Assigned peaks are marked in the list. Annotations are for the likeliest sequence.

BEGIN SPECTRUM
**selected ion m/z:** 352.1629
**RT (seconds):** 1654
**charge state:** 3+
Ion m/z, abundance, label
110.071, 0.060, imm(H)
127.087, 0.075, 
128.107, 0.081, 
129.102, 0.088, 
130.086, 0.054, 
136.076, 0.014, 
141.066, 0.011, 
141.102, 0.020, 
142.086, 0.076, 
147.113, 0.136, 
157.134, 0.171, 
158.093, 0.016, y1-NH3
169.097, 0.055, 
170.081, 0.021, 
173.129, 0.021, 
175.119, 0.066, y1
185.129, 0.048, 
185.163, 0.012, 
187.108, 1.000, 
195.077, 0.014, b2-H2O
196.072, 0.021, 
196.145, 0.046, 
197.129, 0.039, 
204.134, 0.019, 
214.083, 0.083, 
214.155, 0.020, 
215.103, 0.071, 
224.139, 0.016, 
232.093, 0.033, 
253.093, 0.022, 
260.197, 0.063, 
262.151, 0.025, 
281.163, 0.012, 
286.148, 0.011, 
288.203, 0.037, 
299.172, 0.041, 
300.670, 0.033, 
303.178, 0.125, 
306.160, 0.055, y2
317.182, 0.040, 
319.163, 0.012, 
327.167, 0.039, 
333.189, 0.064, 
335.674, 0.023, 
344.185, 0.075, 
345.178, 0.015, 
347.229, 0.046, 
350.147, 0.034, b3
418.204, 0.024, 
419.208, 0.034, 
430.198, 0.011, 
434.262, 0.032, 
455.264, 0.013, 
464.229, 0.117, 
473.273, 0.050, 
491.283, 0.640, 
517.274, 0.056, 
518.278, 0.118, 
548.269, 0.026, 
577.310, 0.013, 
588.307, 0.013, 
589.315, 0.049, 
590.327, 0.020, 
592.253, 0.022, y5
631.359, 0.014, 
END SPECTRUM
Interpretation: PDHLGNDMR
Assignment confidence: 90%
Alternatives: nothing close
Molecular formula: C42H67N15O15S; Monoisotopic mass: 1053.4662 Da; Precursor mass error: +0.7 ppm; Matched intensity: 6%; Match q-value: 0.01; Source protein: 26S proteasome regulatory subunit 7 (101744256, A0A8R1WIX3); Measured neutral mass: 1053.467 Da

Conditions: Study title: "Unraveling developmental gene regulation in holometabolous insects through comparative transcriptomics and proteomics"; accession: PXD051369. Source species: Bombyx mori. The sample: material: whole animal; time: egg, freshly laid (white); stage: egg. Enzyme used for proteolysis: trypsin. Instrument = Orbitrap Exploris 480; fragmentation = HCD.